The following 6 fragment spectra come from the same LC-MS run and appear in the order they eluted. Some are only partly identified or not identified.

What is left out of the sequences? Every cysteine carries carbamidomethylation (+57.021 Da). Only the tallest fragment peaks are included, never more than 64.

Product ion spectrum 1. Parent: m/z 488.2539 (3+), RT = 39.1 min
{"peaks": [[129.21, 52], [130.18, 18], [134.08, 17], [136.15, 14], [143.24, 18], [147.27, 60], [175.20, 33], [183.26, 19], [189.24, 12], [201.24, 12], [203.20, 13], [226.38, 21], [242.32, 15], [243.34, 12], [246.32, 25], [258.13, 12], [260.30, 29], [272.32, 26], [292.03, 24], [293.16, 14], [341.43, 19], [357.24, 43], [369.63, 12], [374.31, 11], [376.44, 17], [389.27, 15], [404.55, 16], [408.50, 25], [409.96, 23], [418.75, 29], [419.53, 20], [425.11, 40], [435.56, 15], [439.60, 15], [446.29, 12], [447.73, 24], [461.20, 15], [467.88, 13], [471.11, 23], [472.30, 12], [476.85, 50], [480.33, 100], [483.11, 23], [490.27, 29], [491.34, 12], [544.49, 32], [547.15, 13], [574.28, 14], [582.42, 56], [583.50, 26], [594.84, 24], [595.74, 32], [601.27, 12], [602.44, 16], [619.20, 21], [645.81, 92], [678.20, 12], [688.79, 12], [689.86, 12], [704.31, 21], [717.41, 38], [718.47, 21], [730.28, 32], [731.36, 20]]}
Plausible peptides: none found

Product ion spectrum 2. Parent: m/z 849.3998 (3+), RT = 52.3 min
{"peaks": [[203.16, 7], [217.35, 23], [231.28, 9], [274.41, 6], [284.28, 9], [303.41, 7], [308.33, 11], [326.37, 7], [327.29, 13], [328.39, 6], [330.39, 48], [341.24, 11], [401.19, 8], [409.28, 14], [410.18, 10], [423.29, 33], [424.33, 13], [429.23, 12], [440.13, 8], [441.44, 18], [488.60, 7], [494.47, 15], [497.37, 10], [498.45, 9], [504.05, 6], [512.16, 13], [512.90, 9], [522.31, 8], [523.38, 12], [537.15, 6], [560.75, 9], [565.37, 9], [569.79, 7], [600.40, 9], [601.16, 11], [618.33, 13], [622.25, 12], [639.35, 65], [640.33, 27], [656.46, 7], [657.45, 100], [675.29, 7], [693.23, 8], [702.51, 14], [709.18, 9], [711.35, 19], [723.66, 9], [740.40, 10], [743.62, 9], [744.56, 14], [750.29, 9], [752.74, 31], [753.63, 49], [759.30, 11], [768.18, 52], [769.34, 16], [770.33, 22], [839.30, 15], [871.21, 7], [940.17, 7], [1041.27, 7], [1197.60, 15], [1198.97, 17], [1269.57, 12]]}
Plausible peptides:
1. ETAAAHQASSSPPIDAATAEPYGFR as its M+1 isotope	doubtful
2. ETAAAHQ[Deamidated]ASSSPPIDAATAEPYGFR	doubtful
Ions assigned, taking the likeliest candidate:
ion	m/z
a2+	203.16
b12-H2O++	560.75
b12++	569.79
b13++	618.33
y5-NH3+	622.25
y5+	639.35
y5+ iso1	640.33
b14++	675.29
b7+	709.18
y6-H2O+	750.29
y14++	752.74
y6+ or b16++	768.18
y7+	839.30
y8+	940.17
b11+	1041.27
y11+	1197.60

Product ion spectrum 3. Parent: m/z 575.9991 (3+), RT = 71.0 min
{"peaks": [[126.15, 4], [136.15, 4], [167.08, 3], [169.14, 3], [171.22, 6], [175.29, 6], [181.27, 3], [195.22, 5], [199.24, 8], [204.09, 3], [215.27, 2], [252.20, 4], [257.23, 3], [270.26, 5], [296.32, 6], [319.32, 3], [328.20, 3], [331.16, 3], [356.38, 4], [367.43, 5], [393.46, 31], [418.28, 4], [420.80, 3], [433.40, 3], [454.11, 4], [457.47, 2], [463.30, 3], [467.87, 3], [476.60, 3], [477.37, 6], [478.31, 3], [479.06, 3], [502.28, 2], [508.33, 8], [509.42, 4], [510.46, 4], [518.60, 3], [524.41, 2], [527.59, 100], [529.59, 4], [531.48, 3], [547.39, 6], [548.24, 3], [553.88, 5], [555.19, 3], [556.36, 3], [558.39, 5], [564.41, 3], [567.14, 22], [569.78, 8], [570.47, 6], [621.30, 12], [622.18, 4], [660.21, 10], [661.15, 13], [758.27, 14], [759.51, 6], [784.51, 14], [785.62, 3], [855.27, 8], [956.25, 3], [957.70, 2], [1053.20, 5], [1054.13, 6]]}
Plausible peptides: not identified

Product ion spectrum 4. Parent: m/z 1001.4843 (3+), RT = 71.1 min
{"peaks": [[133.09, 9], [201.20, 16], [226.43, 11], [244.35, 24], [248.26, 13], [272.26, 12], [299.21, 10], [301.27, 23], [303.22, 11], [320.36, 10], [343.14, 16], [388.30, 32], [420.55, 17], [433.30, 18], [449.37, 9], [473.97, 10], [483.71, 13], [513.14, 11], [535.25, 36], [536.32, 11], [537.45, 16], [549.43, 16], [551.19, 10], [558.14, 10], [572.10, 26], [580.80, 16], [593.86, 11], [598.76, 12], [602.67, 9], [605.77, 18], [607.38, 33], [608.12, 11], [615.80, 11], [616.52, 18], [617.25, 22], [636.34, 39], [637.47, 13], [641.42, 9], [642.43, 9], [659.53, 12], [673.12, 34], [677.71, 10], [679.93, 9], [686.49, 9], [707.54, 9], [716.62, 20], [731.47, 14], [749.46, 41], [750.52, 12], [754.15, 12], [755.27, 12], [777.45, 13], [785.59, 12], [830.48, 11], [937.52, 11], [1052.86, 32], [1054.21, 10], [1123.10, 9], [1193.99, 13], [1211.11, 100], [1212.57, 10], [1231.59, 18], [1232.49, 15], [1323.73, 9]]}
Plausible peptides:
1. YRLPSNVDQSALSCSLSADGMLTFSGPK as its M+1 isotope	fairly confident
Ions assigned:
ion	m/z
y2+	244.35
y3+	301.27
b2-NH3+	303.22
b2+	320.36
y4+	388.30
b3+	433.30
y5+	535.25
y5+ iso1	536.32
b9++	537.45
b10++	580.80
b11++	616.52
b5+	617.25
y6+	636.34
y6+ iso1	637.47
b12++	673.12
b13++	716.62
b6+	731.47
y7+	749.46
y7+ iso1	750.52
b7+	830.48
y9+	937.52
b11+	1231.59
b11+ iso1	1232.49
y13+	1323.73

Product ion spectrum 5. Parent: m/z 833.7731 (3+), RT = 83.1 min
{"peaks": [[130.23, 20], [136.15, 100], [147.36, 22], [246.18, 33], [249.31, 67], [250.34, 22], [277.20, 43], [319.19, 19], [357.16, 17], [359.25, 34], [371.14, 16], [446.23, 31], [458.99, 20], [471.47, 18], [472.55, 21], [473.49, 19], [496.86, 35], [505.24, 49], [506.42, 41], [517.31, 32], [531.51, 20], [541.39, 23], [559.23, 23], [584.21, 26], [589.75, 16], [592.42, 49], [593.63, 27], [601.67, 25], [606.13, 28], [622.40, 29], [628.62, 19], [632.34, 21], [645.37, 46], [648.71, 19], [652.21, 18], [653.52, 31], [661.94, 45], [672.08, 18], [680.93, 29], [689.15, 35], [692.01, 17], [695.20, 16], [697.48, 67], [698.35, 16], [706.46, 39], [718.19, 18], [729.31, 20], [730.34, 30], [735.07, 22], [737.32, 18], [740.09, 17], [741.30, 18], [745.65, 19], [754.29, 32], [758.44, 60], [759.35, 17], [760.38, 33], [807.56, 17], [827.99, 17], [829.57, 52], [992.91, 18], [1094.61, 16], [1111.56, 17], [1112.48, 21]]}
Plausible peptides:
1. YLDSDTEKELQALYALQASIVK as its M+1 isotope	fairly confident
Ions assigned:
ion	m/z
imm(Y)	136.15
y2+	246.18
b2+	277.20
y3+	359.25
y4+	446.23
y9++	496.86
y5+	517.31
b9++	541.39
y15+++	559.23
y6+	645.37
b11++	661.94
b6+	695.20
b12++	697.48
b13++	754.29
y7+	758.44
y7+ iso1	759.35
y8+	829.57
y20++	1111.56

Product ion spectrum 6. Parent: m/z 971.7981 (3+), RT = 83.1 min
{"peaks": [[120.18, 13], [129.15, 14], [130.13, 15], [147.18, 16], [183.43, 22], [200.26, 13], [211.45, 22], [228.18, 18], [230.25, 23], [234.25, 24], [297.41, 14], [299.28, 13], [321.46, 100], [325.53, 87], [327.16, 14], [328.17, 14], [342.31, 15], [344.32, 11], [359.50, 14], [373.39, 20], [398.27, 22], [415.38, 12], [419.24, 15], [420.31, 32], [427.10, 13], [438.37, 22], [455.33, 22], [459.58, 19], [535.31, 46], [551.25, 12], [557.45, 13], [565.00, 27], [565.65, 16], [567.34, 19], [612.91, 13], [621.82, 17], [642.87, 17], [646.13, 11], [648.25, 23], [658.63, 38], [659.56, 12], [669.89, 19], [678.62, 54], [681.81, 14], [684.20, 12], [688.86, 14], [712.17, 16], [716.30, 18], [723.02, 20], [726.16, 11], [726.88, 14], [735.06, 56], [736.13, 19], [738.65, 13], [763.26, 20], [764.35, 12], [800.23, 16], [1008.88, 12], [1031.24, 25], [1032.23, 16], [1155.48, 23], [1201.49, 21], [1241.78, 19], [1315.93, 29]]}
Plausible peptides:
1. KLMSANASDLPLNIECFMNDLDVSSK as its M+1 isotope	leaning
2. KLMSANASDLPLN[Deamidated]IECFMNDLDVSSK	doubtful
Either deamidation, or the instrument picked a heavier isotope.
Ions assigned, taking the likeliest candidate:
ion	m/z
imm(F)	120.18
y1-H2O+	129.15
y1-NH3+	130.13
y1+	147.18
y2+	234.25
y3+	321.46
b3+	373.39
y4+	420.31
y5+	535.31
b11++	565.00
y6+	648.25
y11++	658.63
b13++	678.62
b7+	716.30
y12++	723.02
b14-H2O++	726.16
b14++	735.06
y7+	763.26
y7+ iso1	764.35
y10+	1155.48
b12+	1241.78

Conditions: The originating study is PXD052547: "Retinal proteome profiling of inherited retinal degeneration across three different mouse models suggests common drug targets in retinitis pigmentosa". Origin (species): Mus musculus. Experimental condition: material: retina; genotype: RhoP23H/WT heterozygous; health: retinitis pigmentosa model (autosomal dominant). The digesting enzyme was trypsin. The measurements used Orbitrap Fusion Lumos as the mass spectrometer and HCD for fragmentation. Low-resolution MS/MS; allow 0.5 m/z on fragment masses.